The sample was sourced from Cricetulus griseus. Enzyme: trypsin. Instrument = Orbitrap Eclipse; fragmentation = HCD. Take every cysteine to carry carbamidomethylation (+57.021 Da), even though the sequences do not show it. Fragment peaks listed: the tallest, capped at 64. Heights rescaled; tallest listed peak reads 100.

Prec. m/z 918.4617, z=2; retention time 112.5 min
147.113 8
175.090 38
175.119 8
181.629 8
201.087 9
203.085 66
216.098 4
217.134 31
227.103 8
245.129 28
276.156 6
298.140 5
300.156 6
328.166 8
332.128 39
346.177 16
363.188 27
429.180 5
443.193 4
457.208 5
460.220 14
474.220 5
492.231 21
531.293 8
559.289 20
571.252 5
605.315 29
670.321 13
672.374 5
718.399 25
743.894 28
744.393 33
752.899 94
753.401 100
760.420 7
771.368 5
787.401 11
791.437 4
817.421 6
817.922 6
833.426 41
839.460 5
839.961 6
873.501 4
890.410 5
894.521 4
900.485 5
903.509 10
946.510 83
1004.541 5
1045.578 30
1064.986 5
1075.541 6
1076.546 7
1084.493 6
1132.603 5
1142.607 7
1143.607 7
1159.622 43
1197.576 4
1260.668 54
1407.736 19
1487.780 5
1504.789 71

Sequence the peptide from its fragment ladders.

Precursor m/z 918.4617 at 2+ works out to 1834.909 Da neutral mass.

y ladder from the C-terminus, baseline water + proton = 19.018:
y1 147.113: +128.095 = K
y2 276.156: +129.043 = E
y3 363.188: +87.032 = S
y4 492.231: +129.043 = E
y5 605.315: +113.084 = L/I
y6 718.399: +113.084 = L/I
y7 833.426: +115.027 = D
y8 946.510: +113.084 = L/I
y9 1045.578: +99.068 = V
y10 1159.622: +114.044 = N
y11 1260.668: +101.046 = T
y12 1407.736: +147.068 = F
y13 1504.789: +97.053 = P
The gap from the last y ion to the whole peptide (MH+) is 331.13, which corresponds to a gap, left open

The b ions, taken from the N-terminus, build up from a proton (1.007):
b2 203.085: +202.078 = tentatively A + M, or D + S, or T + T, order unknown
b3 332.128: +129.043 = E
b4 429.180: +97.052 = P
b(n) 890.410: +461.230 = a gap, left open

These steps get as far as [202.078 Da]EPFTNVLDLLESEK, leaving the gaps open. Each L may be isoleucine.

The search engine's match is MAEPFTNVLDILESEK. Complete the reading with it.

202.078 Da is MA, whose residues add up to 202.078.
Calculated mass 1834.902 Da; observed 1834.909 Da.

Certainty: almost certain, 99%
Annotated peaks:
y1 147.113
a2 175.090
internal-AE 201.087
b2 203.085
internal-TN 216.098
internal-PF-CO 217.134
internal-EP 227.103
internal-PF 245.129
y2 276.156
internal-AEP 298.140
internal-PFT-H2O 328.166
b3 332.128
internal-PFT 346.177
y3 363.188
b4 429.180
internal-PFTN 460.220
y4-H2O 474.220
y4 492.231
internal-PFTNV 559.289
y5 605.315
internal-PFTNVL 672.374
y6 718.399
y13-H2O²⁺ 743.894
y13-NH3²⁺ 744.393
y13²⁺ 752.899
y13²⁺ M+1 753.401
y14²⁺ 817.421
y14²⁺ M+1 817.922
y7 833.426
b8 890.410
y8 946.510
y9 1045.578
y10 1159.622
y11 1260.668
y12 1407.736
y13 1504.789